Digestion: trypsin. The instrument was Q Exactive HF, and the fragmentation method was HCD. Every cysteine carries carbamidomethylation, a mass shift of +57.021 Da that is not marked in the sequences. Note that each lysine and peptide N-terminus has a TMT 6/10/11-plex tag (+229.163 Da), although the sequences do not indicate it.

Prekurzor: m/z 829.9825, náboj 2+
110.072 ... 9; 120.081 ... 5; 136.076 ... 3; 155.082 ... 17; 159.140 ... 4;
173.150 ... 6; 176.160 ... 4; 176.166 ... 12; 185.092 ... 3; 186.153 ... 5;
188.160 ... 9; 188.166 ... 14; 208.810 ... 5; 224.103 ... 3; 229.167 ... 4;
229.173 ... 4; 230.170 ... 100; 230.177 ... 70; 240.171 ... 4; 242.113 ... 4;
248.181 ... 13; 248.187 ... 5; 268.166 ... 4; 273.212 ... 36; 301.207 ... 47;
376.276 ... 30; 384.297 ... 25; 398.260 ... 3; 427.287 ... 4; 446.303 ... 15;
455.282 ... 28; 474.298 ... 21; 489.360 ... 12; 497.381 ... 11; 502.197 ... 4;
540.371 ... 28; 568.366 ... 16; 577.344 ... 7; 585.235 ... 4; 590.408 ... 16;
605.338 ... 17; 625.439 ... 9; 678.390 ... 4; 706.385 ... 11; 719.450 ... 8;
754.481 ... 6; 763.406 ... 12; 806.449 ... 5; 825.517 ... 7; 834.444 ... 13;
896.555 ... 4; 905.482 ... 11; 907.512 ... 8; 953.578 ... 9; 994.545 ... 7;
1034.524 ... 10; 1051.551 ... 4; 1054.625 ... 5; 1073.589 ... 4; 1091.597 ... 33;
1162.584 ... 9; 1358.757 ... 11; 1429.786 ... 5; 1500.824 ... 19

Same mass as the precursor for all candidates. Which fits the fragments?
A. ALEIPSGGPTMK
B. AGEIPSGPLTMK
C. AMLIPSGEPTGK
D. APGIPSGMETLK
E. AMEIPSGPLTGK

D, that is, APGIPSGMETLK.

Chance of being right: 0.99
Fragment matches: 376.276 (y1), 489.360 (y2), 590.408 (y3), 719.450 (y4), 907.512 (y6), 994.545 (y7), 1091.597 (y8), 1358.757 (y11), 301.207 (b1), 398.260 (b2), 455.282 (b3), 568.366 (b4), 1073.589 (y8-H2O), 1051.551 (b9-H2O), 273.212 (a1), 427.287 (a3), 540.371 (a4), 224.103 (PSG-H2O internal), 242.113 (PSG internal), 268.166 (PGI internal), 502.197 (PSGME internal), 230.170 (intact tag)